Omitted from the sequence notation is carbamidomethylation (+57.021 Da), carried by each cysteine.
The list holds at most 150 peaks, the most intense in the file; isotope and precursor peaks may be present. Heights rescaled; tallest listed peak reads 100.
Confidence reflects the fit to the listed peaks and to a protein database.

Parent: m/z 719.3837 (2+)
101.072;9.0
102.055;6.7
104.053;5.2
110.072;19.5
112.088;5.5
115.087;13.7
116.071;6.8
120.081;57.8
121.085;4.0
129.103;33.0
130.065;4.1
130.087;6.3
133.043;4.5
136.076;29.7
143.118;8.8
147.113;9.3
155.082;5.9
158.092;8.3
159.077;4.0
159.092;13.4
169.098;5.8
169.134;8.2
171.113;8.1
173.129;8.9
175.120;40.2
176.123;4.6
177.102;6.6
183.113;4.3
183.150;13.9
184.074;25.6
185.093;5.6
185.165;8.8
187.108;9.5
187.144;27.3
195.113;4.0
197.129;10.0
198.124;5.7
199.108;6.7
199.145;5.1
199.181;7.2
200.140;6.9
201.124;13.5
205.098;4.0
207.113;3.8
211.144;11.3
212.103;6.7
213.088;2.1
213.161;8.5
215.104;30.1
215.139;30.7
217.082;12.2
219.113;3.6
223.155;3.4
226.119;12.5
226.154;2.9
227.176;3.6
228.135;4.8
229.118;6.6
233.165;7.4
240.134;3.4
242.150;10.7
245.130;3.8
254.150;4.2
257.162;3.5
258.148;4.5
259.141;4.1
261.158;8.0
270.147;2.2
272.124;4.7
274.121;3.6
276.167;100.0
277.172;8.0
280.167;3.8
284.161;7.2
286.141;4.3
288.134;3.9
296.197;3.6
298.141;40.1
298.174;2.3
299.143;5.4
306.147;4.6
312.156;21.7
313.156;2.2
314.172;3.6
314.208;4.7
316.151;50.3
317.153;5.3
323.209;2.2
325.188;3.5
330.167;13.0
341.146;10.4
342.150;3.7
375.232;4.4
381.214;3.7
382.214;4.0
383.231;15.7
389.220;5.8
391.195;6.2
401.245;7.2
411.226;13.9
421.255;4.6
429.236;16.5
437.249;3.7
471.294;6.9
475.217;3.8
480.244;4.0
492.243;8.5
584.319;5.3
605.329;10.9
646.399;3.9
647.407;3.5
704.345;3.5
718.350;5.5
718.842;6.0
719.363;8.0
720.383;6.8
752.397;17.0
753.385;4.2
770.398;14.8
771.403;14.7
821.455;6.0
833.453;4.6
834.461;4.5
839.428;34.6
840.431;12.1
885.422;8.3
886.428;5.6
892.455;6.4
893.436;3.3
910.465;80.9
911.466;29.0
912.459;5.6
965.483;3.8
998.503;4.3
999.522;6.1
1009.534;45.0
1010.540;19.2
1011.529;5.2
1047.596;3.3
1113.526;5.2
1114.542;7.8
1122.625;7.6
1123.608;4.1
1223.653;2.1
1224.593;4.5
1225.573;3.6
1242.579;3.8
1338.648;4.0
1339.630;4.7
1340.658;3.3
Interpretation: VDTLVASFLTDTR (prob. 99%)
Modifications: none
Molecular formula: C63H104N16O22
Theoretical neutral mass: 1436.7511 Da
Bonds covered: 11 of 12
Species: Neurospora crassa
Observed mass: 1436.753 Da
Order taken from the database: V1-D2
Assignments: 112.088 = imm. R-NH3 | 120.081 = imm. F | 121.085 = imm. F 13C | 143.118 = internal VA-CO | 158.092 = y1-NH3 | 159.077 = internal AS | 171.113 = internal VA | 175.120 = y1 | 176.123 = y1 13C | 185.165 = internal LV-CO | 187.108 = a2 | 187.144 = internal TL-CO | 197.129 = internal TL-H2O | 213.161 = internal LV | 215.104 = b2 | 215.139 = internal TL | 217.082 = internal DT | 240.134 = internal VAS-H2O | 258.148 = internal VAS | 259.141 = y2-NH3 | 276.167 = y2 | 277.172 = y2 13C | 288.134 = internal ASF-H2O | 296.197 = internal TLV-H2O | 298.141 = b3-H2O | 299.143 = b3-H2O 13C | 306.147 = internal ASF | 312.156 = internal DTL-H2O | 313.156 = internal DTL-H2O 13C | 314.208 = internal TLV | 316.151 = b3 | 317.153 = b3 13C | 330.167 = internal DTL | 391.195 = y3 | 411.226 = b4-H2O | 429.236 = b4 | 475.217 = y4-NH3 | 492.243 = y4 | 605.329 = y5 | 752.397 = y6 | 839.428 = y7 | 840.431 = y7 13C | 892.455 = y8-H2O | 893.436 = y8-NH3 | 910.465 = y8 | 911.466 = y8 13C | 1009.534 = y9 | 1010.540 = y9 13C | 1122.625 = y10

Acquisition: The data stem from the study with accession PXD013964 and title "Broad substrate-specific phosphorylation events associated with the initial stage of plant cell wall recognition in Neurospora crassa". The origin of the sample is Neurospora crassa. Conditions of this sample: strain: FGSC 2489; genotype: wild type; medium: Vogel's salts, pre-grown on 2% sucrose; treatment: cellobiose; dose: 0.5%; time: 2 minute. Protein cleavage by trypsin. Instrument used: Q Exactive.